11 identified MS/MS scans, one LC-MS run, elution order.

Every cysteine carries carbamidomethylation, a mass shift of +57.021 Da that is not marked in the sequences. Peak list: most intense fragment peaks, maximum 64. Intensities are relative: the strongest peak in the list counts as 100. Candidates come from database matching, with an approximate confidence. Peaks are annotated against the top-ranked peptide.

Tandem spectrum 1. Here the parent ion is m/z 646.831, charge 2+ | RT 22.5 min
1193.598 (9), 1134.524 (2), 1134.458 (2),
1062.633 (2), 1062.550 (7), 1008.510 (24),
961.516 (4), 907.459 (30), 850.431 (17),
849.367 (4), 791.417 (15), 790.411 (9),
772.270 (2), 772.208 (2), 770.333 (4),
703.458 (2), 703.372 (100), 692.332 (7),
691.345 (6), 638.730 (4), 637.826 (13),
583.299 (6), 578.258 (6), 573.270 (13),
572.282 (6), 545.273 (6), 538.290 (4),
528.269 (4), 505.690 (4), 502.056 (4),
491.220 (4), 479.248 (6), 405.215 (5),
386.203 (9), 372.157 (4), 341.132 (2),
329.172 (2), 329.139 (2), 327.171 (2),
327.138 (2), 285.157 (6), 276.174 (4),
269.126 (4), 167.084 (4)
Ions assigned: [(703.372, "y7"), (850.431, "y8"), (907.459, "y9"), (1008.510, "y10"), (1193.598, "y12"), (285.157, "b3"), (386.203, "b4"), (572.282, "b6-H2O"), (573.270, "b6-NH3"), (637.826, "p-H2O(2+)")]
Peptide candidates:
1) VGQTGFPSSGVTR [probable, 90%]
Formula: C55H89N17O19; Calculated mass: 1291.6521 Da; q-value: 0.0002

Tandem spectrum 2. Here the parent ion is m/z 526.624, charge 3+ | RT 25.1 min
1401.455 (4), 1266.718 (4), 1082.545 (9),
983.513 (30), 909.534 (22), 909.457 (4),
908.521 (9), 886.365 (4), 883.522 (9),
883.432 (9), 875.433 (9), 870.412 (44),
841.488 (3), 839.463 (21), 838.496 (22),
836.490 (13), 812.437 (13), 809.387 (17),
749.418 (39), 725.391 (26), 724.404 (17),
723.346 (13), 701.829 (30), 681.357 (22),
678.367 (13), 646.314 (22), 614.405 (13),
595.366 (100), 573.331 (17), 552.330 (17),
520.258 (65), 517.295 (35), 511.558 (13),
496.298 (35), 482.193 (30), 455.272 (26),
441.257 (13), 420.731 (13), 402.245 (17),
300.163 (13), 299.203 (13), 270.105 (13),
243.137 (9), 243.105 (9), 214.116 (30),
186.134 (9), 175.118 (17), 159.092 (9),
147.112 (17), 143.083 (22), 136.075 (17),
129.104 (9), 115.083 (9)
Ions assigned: [(175.118, "y1"), (496.298, "y4"), (595.366, "y5"), (725.391, "y13(2+)"), (870.412, "b8")]
Peptide candidates:
1) KLCQPGDAIVALHR [probable, 90%]
Formula: C68H116N22O19S; Calculated mass: 1576.8508 Da; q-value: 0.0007

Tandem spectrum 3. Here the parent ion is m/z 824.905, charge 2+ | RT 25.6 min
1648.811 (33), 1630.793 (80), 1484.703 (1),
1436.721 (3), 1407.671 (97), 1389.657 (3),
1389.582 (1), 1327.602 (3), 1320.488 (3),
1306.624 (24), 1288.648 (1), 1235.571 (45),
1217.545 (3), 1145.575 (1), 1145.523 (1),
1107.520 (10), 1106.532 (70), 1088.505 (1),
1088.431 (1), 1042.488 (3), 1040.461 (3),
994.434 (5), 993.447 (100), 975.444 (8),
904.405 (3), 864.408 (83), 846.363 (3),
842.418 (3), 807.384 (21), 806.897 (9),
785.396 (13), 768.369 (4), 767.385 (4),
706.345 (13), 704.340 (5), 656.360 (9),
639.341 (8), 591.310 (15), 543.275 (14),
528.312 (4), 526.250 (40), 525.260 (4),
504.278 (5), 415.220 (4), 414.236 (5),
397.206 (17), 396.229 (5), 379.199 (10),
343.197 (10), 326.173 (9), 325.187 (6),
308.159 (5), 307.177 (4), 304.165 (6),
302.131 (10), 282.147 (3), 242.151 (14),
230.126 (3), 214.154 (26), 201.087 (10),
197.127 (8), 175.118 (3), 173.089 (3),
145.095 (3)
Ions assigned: [(175.118, "y1"), (304.165, "y2"), (504.278, "y4"), (591.310, "y5"), (706.345, "y6"), (807.384, "y7"), (864.408, "y8"), (993.447, "y9"), (1106.532, "y10"), (1235.571, "y11"), (1306.624, "y12"), (1407.671, "y13"), (704.340, "y13(2+)"), (242.151, "b2"), (343.197, "b3"), (414.236, "b4"), (543.275, "b5"), (656.360, "b6"), (785.396, "b7"), (842.418, "b8"), (1145.523, "b11"), (975.444, "y9-H2O"), (1088.505, "y10-H2O"), (1217.545, "y11-H2O"), (1389.657, "y13-H2O"), (325.187, "b3-H2O"), (326.173, "b3-NH3"), (396.229, "b4-H2O"), (397.206, "b4-NH3"), (525.260, "b5-H2O"), (526.250, "b5-NH3"), (639.341, "b6-NH3"), (767.385, "b7-H2O"), (768.369, "b7-NH3"), (214.154, "a2"), (1648.811, "p"), (201.087, "internal AE"), (415.220, "internal LTAE")]
Peptide candidates:
1) QLTAELEGTDSTVER [confident, 99%]
Formula: C67H113N19O29; Calculated mass: 1647.7952 Da; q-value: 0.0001

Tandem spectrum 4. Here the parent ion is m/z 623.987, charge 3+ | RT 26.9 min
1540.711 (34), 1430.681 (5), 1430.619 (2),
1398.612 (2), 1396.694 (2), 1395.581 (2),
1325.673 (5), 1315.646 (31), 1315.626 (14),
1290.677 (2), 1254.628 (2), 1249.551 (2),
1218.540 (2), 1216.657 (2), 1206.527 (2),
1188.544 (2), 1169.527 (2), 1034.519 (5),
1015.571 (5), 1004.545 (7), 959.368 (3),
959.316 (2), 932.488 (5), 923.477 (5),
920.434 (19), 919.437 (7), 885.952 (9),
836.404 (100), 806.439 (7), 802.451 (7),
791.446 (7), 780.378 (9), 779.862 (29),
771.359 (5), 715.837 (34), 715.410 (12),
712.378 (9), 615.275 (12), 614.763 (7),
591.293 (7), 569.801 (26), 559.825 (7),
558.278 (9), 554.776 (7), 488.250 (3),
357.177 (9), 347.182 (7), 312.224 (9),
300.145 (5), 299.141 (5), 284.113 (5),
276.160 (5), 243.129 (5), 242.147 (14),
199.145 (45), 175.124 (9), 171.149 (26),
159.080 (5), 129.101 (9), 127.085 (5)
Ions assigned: [(276.160, "y2"), (802.451, "y7"), (1315.646, "y12"), (1430.681, "y13"), (715.837, "y13(2+)"), (779.862, "y14(2+)"), (836.404, "y15(2+)"), (885.952, "y16(2+)"), (199.145, "b2"), (312.224, "b3"), (1540.711, "y14-H2O"), (771.359, "y14-NH3(2+)"), (171.149, "a2"), (357.177, "internal IQD")]
Peptide candidates:
1) VVIQDPADDDVDKLAEK [probable, 90%]
Formula: C80H132N20O31; Calculated mass: 1868.9367 Da; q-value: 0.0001

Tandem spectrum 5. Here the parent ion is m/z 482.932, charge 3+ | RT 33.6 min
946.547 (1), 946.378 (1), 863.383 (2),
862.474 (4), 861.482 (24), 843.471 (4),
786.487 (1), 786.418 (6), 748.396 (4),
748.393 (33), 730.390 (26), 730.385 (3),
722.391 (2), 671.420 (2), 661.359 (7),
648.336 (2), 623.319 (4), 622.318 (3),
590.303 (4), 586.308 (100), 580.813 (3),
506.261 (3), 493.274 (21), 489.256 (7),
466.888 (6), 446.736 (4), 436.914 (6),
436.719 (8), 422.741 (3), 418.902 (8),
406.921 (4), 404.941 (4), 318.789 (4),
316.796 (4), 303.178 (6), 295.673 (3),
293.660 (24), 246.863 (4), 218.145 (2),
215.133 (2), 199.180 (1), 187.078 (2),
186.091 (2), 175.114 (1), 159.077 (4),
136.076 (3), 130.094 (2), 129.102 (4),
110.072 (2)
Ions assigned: [(303.178, "y3"), (489.256, "y4"), (586.308, "y5"), (293.660, "y5(2+)"), (786.418, "y7"), (493.274, "b4"), (295.673, "b5(2+)"), (661.359, "b6"), (748.396, "b7"), (861.482, "b8"), (590.303, "y11-NH3(2+)"), (730.390, "b7-H2O"), (843.471, "b8-H2O"), (159.077, "internal AS"), (110.072, "immonium H")]
Peptide candidates:
1) HLLEPASLPWAGR [confident, 99%]
Formula: C67H103N19O17; Calculated mass: 1445.7779 Da; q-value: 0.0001

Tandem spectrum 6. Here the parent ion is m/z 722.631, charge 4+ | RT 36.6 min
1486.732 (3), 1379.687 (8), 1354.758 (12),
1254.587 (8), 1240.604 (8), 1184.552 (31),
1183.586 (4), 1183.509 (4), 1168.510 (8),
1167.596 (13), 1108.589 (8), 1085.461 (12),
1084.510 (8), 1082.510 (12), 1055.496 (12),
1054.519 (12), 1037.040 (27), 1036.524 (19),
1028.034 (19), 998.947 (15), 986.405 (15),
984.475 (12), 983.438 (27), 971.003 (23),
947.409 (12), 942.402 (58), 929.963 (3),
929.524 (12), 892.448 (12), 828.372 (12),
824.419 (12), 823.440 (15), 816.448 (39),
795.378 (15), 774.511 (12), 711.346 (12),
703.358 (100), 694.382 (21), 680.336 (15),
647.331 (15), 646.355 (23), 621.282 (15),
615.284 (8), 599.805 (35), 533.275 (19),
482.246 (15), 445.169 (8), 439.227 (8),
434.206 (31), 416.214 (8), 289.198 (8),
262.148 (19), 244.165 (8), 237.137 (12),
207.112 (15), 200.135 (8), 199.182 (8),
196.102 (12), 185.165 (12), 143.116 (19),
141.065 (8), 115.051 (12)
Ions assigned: [(703.358, "y7"), (816.448, "y8"), (929.524, "y9"), (1354.758, "y13"), (694.382, "b7"), (823.440, "b8"), (1054.519, "b10"), (1167.596, "b11"), (1036.524, "b19(2+)"), (1379.687, "b13-NH3"), (971.003, "b18-H2O(2+)"), (1028.034, "b19-NH3(2+)"), (439.227, "internal SHIT")]
Peptide candidates:
1) AASHITLECALQTHPNITLIGEEVAAK [probable, 90%]
Formula: C125H207N35O41S; Calculated mass: 2886.4909 Da; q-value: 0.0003

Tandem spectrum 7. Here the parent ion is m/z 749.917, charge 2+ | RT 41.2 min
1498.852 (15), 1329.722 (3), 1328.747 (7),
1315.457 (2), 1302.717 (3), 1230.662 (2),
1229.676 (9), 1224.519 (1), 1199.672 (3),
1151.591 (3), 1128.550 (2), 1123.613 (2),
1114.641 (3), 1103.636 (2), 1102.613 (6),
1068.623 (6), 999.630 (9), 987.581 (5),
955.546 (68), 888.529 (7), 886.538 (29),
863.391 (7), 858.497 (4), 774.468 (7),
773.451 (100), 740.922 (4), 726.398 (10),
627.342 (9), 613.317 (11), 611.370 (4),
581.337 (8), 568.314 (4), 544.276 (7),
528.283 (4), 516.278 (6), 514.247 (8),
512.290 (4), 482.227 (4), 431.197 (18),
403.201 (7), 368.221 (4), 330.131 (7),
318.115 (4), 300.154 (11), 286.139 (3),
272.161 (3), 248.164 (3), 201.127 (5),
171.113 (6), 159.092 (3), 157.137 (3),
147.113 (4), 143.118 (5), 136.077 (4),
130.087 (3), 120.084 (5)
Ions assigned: [(147.113, "y1"), (858.497, "y8"), (955.546, "y9"), (1068.623, "y10"), (1199.672, "y11"), (171.113, "b2"), (300.154, "b3"), (431.197, "b4"), (544.276, "b5"), (130.087, "y1-NH3"), (143.118, "a2"), (272.161, "a3"), (403.201, "a4"), (740.922, "p-H2O(2+)")]
Peptide candidates:
1) LGEMLPGLAEIVEK [probable, 90%]
Formula: C67H115N15O21S; Calculated mass: 1497.8113 Da; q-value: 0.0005
Further peaks fit a co-eluting peptide: AVVDDILPPAFLTK [z=2] - b6 613.317, y7 773.451, y8 886.538, y9 999.630, y11 1229.676, y12 1328.747

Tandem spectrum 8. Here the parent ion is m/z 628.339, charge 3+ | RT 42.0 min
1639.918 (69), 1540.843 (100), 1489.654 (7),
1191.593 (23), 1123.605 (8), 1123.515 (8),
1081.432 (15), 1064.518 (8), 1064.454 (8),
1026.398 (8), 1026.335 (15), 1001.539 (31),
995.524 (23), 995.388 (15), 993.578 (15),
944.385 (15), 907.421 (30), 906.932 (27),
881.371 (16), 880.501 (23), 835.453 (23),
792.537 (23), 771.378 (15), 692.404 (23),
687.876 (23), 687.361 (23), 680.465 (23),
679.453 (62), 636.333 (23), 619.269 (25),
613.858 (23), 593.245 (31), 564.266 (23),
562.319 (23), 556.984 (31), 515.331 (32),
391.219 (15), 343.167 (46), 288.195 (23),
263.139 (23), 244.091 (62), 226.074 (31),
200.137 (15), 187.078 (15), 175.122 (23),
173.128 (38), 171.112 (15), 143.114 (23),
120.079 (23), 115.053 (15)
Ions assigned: [(175.122, "y1"), (515.331, "y5"), (880.501, "y8"), (993.578, "y9"), (1540.843, "y14"), (1639.918, "y15"), (244.091, "b2"), (343.167, "b3"), (120.079, "immonium F")]
Peptide candidates:
1) NEVSAFLEIHDIAGLVR [probable, 90%]
Formula: C84H135N23O26; Calculated mass: 1881.9949 Da; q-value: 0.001

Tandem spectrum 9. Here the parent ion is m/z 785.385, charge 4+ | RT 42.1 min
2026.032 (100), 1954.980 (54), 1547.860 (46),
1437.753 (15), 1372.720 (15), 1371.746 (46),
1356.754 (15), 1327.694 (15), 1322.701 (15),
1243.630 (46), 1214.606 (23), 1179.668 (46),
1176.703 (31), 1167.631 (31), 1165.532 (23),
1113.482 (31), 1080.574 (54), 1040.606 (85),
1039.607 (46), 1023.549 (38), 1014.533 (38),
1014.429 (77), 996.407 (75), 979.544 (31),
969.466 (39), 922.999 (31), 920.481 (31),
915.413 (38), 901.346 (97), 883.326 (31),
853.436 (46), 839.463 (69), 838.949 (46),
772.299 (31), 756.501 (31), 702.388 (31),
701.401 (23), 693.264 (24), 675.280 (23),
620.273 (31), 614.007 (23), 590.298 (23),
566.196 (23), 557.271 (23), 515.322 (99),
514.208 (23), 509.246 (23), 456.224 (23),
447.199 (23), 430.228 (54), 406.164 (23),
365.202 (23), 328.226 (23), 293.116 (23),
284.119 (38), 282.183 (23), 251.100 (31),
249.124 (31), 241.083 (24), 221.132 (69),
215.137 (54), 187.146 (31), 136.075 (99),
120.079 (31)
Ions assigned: [(515.322, "y5"), (756.501, "y7"), (1039.607, "y10"), (1547.860, "y15"), (838.949, "y16(2+)"), (920.481, "y17(2+)"), (1954.980, "y18"), (2026.032, "y19"), (249.124, "b2"), (772.299, "b6"), (901.346, "b7"), (1014.429, "b8"), (1113.482, "b9"), (969.466, "y18-NH3(2+)"), (883.326, "b7-H2O"), (996.407, "b8-H2O"), (221.132, "a2"), (282.183, "internal PAL"), (293.116, "internal YE"), (406.164, "internal FEE"), (566.196, "internal CFEE"), (120.079, "immonium F"), (136.075, "immonium Y")]
Peptide candidates:
1) TFSCFEELVADYESGNLHPADLKPALSK [probable, 90%]
Formula: C140H212N34O46S; Calculated mass: 3137.5016 Da; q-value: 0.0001

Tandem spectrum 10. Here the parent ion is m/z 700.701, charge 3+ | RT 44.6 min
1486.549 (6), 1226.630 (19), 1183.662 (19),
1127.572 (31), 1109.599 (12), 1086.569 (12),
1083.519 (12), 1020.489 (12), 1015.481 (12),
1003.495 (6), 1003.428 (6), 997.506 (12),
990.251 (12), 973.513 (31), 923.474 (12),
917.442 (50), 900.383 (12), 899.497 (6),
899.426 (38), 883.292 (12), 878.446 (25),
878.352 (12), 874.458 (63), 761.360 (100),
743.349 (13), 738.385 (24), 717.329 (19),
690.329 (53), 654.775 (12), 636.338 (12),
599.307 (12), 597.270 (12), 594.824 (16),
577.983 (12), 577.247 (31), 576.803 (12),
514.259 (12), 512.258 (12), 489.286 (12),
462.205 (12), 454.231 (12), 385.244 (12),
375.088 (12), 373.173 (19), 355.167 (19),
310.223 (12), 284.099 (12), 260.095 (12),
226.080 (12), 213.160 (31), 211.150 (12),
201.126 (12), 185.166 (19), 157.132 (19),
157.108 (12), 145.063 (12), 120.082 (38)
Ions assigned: [(577.247, "y5"), (690.329, "y6"), (761.360, "y7"), (874.458, "y8"), (973.513, "y9"), (1183.662, "y11"), (373.173, "b4"), (717.329, "b7"), (917.442, "b9"), (1127.572, "b11"), (1226.630, "b12"), (201.126, "y2-NH3"), (743.349, "y7-H2O"), (355.167, "b4-H2O"), (454.231, "b5-H2O"), (899.426, "b9-H2O"), (145.063, "a2"), (185.166, "internal LV-CO"), (213.160, "internal LV")]
Peptide candidates:
1) DGSLVNMSLPIVLAIDDEAK [probable, 90%]
Formula: C91H154N22O32S; Calculated mass: 2099.0820 Da; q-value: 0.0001

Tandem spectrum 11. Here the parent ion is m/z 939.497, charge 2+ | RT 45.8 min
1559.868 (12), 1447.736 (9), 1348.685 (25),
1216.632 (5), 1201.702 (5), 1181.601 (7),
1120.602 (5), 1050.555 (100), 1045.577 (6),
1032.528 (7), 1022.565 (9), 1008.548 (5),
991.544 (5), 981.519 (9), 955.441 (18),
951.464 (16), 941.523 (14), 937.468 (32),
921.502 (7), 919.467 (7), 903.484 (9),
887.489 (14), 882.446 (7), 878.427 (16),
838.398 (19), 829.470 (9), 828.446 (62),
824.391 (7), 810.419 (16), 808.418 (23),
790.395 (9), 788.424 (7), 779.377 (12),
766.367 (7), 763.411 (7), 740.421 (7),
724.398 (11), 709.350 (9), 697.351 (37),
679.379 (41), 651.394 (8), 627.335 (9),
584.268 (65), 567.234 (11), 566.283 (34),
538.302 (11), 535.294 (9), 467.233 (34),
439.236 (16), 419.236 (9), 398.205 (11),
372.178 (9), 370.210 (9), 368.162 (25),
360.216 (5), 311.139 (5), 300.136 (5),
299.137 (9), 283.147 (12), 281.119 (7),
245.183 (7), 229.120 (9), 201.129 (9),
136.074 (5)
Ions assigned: [(245.183, "y2"), (360.216, "y3"), (828.446, "y8"), (941.523, "y9"), (311.139, "b2"), (368.162, "b3"), (467.233, "b4"), (679.379, "b6"), (808.418, "b7"), (937.468, "b8"), (1050.555, "b9"), (1348.685, "b12"), (1447.736, "b13"), (627.335, "y6-NH3"), (1181.601, "y11-H2O"), (919.467, "b8-H2O"), (1032.528, "b9-H2O"), (1216.632, "b11-H2O"), (283.147, "a2"), (439.236, "a4"), (229.120, "internal DL"), (299.137, "internal PSN"), (372.178, "internal IEE"), (398.205, "internal PSNV"), (584.268, "internal PSNVAD"), (136.074, "immonium Y")]
Peptide candidates:
1) FYGVVIEELPSNVADLL [confident, 99%]
Formula: C88H136N18O27; Calculated mass: 1876.9822 Da; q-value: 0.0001

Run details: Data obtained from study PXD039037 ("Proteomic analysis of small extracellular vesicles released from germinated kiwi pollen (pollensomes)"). Sample organism: Actinidia chinensis. EVs pelleted by ultracentrifugation (100000 g) from germination medium, lysed in RIPA, S-trap trypsin digestion, RP-HPLC (C18 microflow) on TripleTOF 6600+, data-dependent acquisition (Top 30). Experimental condition: material: extracellular vesicles from pollen; treatment: germinated pollen; medium: germination medium (10% sucrose, boric acid, calcium nitrate). Peptides were generated by digestion with trypsin. The instrument in this experiment was TripleTOF 6600.